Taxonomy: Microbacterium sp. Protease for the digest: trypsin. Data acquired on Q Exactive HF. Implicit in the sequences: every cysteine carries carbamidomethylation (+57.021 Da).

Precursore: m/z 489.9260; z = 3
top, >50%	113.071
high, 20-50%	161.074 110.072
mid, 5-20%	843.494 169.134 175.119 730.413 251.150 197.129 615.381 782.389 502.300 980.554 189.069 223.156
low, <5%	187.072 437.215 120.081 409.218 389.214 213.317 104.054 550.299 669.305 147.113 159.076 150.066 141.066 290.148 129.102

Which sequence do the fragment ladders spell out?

For the precursor at m/z 489.9260 in charge state 3+, the neutral mass is 1466.756 Da.

y ladder from the C-terminus, baseline water + proton = 19.018:
y1 175.119: +156.101 = R
y2 290.148: +115.029 = D
y3 389.214: +99.066 = V
y4 502.300: +113.086 = L/I
y5 615.381: +113.081 = L/I
y6 730.413: +115.032 = D
y7 843.494: +113.081 = L/I
y8 980.554: +137.060 = H
From the final y ion to the whole peptide (MH+): 487.21 = residues left unassigned

From these steps alone: [487.21 Da]HLDLLVDR. Each L may be isoleucine.

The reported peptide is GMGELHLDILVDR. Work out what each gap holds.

487.21 = GMGEL (calculated 487.210)
The peptide's calculated mass is 1466.755 Da.

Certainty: 99%
Identified fragments: y1 = 175.119 | y2 = 290.148 | y3 = 389.214 | y4 = 502.300 | y5 = 615.381 | y6 = 730.413 | y7 = 843.494 | y8 = 980.554 | b2 = 189.069 | a2 = 161.074 | internal GE-28 = 159.076 | internal GE = 187.072 | internal LH-28 = 223.156 | internal LH = 251.150 | internal GELH = 437.215 | imm M = 104.054 | imm H = 110.072